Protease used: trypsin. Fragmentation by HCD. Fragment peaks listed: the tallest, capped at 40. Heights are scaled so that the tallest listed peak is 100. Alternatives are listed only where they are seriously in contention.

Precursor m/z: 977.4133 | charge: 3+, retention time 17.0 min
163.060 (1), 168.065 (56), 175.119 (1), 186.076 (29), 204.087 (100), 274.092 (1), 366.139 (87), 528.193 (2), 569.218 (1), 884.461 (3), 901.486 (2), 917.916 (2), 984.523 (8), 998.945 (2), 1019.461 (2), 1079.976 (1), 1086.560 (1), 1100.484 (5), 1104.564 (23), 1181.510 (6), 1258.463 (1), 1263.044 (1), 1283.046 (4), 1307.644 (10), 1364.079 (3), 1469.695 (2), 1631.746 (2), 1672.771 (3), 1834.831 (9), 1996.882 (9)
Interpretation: unidentified